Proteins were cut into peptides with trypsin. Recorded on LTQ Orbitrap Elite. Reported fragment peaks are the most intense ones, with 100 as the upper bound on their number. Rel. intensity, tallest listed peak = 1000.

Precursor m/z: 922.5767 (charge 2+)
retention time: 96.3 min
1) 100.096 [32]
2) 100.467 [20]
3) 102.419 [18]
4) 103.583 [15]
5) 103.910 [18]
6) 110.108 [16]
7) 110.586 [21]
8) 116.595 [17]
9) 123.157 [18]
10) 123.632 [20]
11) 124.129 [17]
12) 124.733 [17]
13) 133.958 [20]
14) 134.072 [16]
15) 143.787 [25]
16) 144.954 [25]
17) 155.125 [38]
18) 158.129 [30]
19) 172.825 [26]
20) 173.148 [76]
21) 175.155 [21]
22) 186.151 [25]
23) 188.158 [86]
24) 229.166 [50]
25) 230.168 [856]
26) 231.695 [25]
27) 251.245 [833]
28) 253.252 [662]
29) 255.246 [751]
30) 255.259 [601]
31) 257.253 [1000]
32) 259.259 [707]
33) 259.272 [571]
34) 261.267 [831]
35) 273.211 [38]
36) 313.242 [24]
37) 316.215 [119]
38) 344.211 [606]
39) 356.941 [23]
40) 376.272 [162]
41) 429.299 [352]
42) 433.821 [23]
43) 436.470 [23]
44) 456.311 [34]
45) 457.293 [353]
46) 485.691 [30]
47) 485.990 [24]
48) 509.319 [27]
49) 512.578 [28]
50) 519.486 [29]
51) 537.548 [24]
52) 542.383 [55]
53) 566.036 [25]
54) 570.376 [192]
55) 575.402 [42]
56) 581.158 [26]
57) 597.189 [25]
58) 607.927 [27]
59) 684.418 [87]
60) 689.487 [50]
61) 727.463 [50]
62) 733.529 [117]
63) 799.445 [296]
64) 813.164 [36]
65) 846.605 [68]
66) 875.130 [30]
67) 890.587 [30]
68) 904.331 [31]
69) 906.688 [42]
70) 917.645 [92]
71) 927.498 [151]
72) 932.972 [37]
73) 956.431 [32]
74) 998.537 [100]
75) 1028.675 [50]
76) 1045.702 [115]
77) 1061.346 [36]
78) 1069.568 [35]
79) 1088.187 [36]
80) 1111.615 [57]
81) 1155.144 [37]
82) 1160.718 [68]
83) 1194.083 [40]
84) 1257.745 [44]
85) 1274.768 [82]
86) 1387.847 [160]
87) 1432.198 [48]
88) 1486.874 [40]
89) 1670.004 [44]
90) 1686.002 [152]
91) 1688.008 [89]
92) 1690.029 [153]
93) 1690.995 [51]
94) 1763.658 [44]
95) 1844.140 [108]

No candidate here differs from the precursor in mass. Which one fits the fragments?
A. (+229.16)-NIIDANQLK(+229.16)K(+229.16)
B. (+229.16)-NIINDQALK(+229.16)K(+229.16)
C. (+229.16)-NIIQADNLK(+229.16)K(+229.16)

Option B, (+229.16)-NIINDQALK(+229.16)K(+229.16). Matched b and y ions stand at 10 for A, 16 for B and 10 for C.

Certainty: 0.99
Annotated peaks:
230.168: tag ion
316.215: a1
344.211: b1
376.272: y1
429.299: a2
457.293: b2
542.383: a3
570.376: b3
684.418: b4
733.529: y2
799.445: b5
846.605: y3
917.645: y4
927.498: b6
998.537: b7
1028.675: y5-17
1045.702: y5
1111.615: b8
1160.718: y6
1257.745: y7-17
1274.768: y7
1387.847: y8
1844.140: parent